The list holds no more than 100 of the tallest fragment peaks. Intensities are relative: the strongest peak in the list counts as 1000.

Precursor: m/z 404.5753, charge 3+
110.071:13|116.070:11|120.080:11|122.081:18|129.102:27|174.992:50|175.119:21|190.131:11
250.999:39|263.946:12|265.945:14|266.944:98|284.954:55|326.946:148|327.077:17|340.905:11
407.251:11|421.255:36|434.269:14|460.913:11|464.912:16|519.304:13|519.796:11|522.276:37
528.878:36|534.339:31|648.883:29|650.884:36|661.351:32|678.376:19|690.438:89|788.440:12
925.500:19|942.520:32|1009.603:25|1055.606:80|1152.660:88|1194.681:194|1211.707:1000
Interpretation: RLHDRIVFR [99%]
Mods: none; Molecular formula: C54H90N20O12; Calculated mass: 1210.7047 Da; Intensity explained: 60%; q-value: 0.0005; Species: Homo sapiens; Neutral mass: 1210.704 Da; Residues the ladder does not order: V7-F8
Assigned peaks: 175.119: y1, 421.255: y3, 534.339: y4, 690.438: y5, 942.520: y7, 1055.606: y8, 407.251: b3, 522.276: b4, 678.376: b5, 519.304: b8²⁺, 788.440: y6-NH3, 925.500: y7-NH3, 519.796: y8-NH3²⁺, 661.351: b5-NH3, 1211.707: prec, 110.071: immonium H, 120.080: immonium F

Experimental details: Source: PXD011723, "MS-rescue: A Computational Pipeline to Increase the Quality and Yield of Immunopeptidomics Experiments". The biological source of the sample is Homo sapiens. Immunopeptidomics of the Jurkat T-cell leukemia line, in which HLA class I peptides were isolated after cell lysis with different detergents at concentrations above or below their critical micelle concentration. The data serve to test a computational pipeline that refines peptide-spectrum assignment using the HLA allele binding specificities of the cell line. Recorded for this sample: strain: Jurkat; material: cells; health: T-cell acute lymphoblastic leukemia; treatment: lysis with sodium deoxycholate; dose: 0.25% (w/v); extract: HLA class I immunoprecipitation (W6/32); fraction: pooled odd fractions. The samples were not digested with a protease. Which instrument? Orbitrap Fusion Lumos.